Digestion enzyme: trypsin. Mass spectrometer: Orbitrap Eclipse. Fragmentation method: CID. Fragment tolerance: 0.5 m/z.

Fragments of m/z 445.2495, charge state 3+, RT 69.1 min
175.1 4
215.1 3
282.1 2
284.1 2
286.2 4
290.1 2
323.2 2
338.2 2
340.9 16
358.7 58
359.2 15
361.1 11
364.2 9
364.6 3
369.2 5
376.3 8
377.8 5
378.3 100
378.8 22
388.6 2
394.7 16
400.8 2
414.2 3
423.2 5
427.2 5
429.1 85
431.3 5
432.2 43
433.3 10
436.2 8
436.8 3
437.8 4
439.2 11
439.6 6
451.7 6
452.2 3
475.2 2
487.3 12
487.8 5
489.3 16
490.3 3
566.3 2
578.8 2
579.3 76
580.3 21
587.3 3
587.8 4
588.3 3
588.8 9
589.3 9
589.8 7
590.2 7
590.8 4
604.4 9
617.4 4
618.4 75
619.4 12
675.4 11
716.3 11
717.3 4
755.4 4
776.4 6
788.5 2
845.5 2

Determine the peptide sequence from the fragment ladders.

Precursor record: m/z 445.2495 | charge 3+ | neutral mass 1332.727 Da.

From a start of water plus a proton (19.018), the y ions read from the C-terminal end:
y1 175.1: +156.1 = R
y2 361.1: +186.0 = W
y3 432.2: +71.1 = A
y4 579.3: +147.1 = F
y5 716.3: +137.0 = H
y6 845.5: +129.2 = E
From the end of the y ladder to the whole peptide (MH+): 488.2 = a gap that could be A + L/I, or P + S, after taking off the terminal +304.21

With a proton (1.007) as the starting point, the b ladder from the N-terminus reads:
b1 376.3: +375.3 = A with the terminal +304.21
b2 489.3: +113.0 = L/I
b3 618.4: +129.1 = E
b4 755.4: +137.0 = H

The spectrum matches (tmtpro)-ALEHFAWR, whose calculated mass is 1332.726 Da. The ladders do not distinguish L from I.

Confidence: 0.99
Peak labels: y_1 (175.1); y_5++ (358.7); y_2 (361.1); b_1 (376.3); b_4++ (378.3); y_6++ (423.2); y_3 (432.2); y_3 iso1 (433.3); p-H2O+++ (439.2); b_5++ (451.7); b_6++ (487.3); b_2 (489.3); b_2 iso1 (490.3); y_4 (579.3); b_3 (618.4); b_3 iso1 (619.4); y_5 (716.3); y_5 iso1 (717.3); b_4 (755.4); y_6 (845.5)